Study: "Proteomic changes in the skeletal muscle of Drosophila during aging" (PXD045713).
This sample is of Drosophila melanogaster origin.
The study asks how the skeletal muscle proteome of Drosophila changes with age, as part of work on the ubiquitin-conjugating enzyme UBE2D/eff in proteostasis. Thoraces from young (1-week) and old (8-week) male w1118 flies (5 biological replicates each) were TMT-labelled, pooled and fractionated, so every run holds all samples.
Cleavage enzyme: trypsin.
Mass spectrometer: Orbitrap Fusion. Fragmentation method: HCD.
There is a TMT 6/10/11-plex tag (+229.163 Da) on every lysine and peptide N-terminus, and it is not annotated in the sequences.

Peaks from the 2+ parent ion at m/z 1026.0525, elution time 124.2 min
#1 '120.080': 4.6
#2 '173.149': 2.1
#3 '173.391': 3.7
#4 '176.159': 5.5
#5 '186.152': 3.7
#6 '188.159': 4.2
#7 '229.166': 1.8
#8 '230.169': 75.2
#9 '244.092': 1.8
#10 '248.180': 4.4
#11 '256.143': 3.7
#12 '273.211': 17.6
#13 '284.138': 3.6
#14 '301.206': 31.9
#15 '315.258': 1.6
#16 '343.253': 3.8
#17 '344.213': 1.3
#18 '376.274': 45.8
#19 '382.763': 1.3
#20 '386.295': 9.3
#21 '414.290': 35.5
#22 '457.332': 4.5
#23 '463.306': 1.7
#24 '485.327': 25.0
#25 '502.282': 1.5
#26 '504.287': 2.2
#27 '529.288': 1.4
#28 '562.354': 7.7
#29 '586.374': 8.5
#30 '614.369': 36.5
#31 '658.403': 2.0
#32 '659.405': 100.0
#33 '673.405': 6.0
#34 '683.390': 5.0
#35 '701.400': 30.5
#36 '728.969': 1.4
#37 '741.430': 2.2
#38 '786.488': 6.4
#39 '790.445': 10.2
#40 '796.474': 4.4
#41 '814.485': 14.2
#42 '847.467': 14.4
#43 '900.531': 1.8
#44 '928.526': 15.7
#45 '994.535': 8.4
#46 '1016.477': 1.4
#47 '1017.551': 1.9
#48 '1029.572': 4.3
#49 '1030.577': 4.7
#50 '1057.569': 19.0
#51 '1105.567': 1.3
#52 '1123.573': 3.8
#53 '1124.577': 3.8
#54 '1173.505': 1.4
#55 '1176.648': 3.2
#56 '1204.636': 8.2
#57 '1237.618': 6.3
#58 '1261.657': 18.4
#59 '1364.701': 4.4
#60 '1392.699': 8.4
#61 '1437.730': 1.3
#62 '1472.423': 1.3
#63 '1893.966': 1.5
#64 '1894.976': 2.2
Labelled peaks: y1 +K 376.27, y2 +W 562.35, y3 +P 659.41, y4 +M 790.45, y5 +G 847.47, y6 +F 994.54, y7 +E 1123.57, y8 +N 1237.62, y10 +SL 1437.73, b1 +A 301.21, b2 +L 414.29, b3 +A 485.33, b4 +E 614.37, b5 +S 701.40, b6 +L 814.49, b7 +N 928.53, b8 +E 1057.57, b9 +F 1204.64, b10 +G 1261.66, b11 +M 1392.70, y7-18 1105.57, b5-18 683.39, b6-18 796.47, a1 273.21, a2 386.30, a3 457.33, a4 586.37, a5 673.41, a6 786.49, a7 900.53, a8 1029.57, a9 1176.65, a11 1364.70, internal NE 244.09, internal PW-28 256.14, internal PW 284.14, imm(F) 120.08, intact tag 230.17, a8 iso1 1030.58, y7 iso1 1124.58
ID: ALAESLNEFGMPWK [99%]
Mods: only the fixed ones
Molecular formula: C89[13C]8H149N19[15N]2O25S
Calculated monoisotopic mass: 2050.0963 Da
Error: -2.9 ppm
Intensity explained: 92%
Backbone bonds with an ion: 13 of 13
Protein: threonine--tRNA ligase (ThrRS, Q8MRL7)
Observed mass: 2050.090 Da